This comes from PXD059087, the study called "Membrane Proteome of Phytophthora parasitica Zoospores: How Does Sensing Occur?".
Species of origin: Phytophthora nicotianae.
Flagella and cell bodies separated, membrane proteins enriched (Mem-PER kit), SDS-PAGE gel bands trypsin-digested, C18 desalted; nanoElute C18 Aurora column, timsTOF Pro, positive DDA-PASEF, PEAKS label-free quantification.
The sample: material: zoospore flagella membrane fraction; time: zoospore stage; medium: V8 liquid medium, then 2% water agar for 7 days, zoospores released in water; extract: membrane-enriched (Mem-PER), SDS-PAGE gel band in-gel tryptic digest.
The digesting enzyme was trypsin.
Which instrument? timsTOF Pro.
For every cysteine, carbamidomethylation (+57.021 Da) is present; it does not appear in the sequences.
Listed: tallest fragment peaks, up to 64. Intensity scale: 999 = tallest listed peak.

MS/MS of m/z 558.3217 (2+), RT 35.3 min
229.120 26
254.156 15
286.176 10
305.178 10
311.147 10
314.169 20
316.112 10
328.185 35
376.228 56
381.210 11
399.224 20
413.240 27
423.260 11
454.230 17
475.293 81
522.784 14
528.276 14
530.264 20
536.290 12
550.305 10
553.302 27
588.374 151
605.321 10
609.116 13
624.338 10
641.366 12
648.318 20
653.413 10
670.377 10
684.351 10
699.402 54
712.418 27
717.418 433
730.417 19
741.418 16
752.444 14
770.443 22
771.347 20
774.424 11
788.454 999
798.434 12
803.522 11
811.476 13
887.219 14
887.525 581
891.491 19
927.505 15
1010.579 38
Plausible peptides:
1. DLVAELVASAK, 0.99
Formula: C49H86N12O17
Precursor mass error: +4.9 ppm
Explained intensity: 82%
Bonds covered: 6 of 10
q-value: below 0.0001
Observed mass: 1114.629 Da
Residues whose order the peaks leave open: D1-L2, V7-A8, S9-K11
Fragment matches:
ion	m/z
y8	788.454
y9	887.525
y7	717.418
y6	588.374
y5	475.293
y7-H2O	699.402
b3	328.185
internal LVAE	413.240
b2	229.120
y8-H2O	770.443
b4	399.224
b5	528.276
b4-H2O	381.210
y6-NH3++	286.176
y3	305.178